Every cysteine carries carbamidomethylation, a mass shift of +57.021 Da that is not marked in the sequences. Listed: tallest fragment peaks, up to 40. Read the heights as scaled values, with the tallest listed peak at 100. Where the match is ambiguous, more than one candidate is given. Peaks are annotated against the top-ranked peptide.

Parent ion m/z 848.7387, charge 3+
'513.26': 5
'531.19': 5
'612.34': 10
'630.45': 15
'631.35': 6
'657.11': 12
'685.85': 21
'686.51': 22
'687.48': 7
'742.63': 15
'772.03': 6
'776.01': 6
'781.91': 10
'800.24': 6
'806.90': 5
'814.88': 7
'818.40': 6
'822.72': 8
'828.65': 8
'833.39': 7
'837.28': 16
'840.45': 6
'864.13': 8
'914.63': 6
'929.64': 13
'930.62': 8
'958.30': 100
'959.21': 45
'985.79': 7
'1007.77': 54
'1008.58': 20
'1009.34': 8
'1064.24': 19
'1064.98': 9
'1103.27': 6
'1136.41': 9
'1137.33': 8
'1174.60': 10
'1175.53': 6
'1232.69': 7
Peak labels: b6-H2O 513.26, b6 531.19, b7-H2O 612.34, b7 630.45, b7 isotope 631.35, y12++ 685.85, y13++ 742.63, b9 818.40, y15++ 864.13, y16++ 929.64, y17++ 958.30, y18++ 1007.77, y19++ 1064.24, b21++ 1064.98, y21++ or y10 1136.41, b12 1174.60, b12 isotope 1175.53
Top candidate: DSAGSLVGMQDLPHYADAALDLER
Posterior probability: 90%
Modifications: none
Calculated mass: 2543.1962 Da
Precursor error: -0.8 ppm
Matched intensity: 56%
Source protein: DUF3089 domain-containing protein (B2M23_15495, A0AAC9QWA6)
Protein positions: 258-281
Species: Eubacterium limosum
Stretches of unproven order: D1-S5, Q10-D11, P13-D21, L22-R24

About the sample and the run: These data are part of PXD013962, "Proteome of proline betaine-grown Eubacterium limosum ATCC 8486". Sample from Eubacterium limosum. Conditions of this sample: strain: ATCC 8486; material: cells; medium: defined medium with 50 mM proline betaine; treatment: growth substrate proline betaine. Proteins were cut into peptides with trypsin. MS instrument: Orbitrap Fusion. The fragment scans are low resolution (about ±0.5 m/z).